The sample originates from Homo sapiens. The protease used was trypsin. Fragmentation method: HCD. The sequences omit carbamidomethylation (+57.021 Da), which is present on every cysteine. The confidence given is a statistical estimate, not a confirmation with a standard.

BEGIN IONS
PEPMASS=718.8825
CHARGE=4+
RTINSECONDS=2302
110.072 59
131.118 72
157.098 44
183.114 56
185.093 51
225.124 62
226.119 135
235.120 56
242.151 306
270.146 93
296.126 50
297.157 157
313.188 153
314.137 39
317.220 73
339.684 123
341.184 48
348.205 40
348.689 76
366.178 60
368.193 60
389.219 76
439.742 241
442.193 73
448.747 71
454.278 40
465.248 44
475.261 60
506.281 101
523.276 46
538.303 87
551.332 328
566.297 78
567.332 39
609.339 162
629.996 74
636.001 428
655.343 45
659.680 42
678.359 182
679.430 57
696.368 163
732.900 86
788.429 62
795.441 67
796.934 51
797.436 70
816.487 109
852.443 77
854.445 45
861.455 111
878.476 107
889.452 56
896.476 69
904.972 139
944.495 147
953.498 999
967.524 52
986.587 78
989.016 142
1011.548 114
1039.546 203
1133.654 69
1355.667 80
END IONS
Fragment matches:
* 317.22 = y3
* 454.28 = y4
* 551.33 = y5
* 679.43 = y6
* 816.49 = y7
* 986.59 = y9
* 1133.65 = y10
* 567.33 = y10^2+
* 732.90 = y13^2+
* 796.93 = y14^2+
* 861.46 = y15^2+
* 904.97 = y16^2+
* 953.50 = y17^2+
* 636.00 = y17^3+
* 989.02 = y18^2+
* 659.68 = y18^3+
* 1039.55 = y19^2+
* 242.15 = b2
* 313.19 = b3
* 538.30 = b5
* 609.34 = b6
* 696.37 = b7
* 795.44 = b8
* 967.52 = b10
* 852.44 = y15-H2O^2+
* 944.50 = y17-H2O^2+
* 225.12 = b2-NH3
* 678.36 = b7-H2O
* 878.48 = b9-H2O
* 157.10 = PS-CO internal
* 185.09 = PS internal
* 226.12 = PQ internal
* 235.12 = PH internal
* 270.15 = TAP internal
* 296.13 = PSE-H2O internal
* 297.16 = QAP internal
* 314.14 = PSE internal
* 348.21 = PHL internal
* 368.19 = APQA internal
* 442.19 = PSEQ internal
* 110.07 = imm(H)
* 797.44 = y14^2+ isotope
Leading candidate: LQAPQASVTAPSEQTTEFGIHKPHLGK
Confidence in the match: 99%
Chemical formula: C127H202N36O40
Calculated mass: 2871.4879 Da
Mass error: +4.5 ppm
Share of listed intensity explained: 76%
Protein match: Rab11 family-interacting protein 1 (RAB11FIP1, Q6WKZ4)
Protein positions: 1032-1058
Taxon: Homo sapiens
Measured neutral mass: 2871.501 Da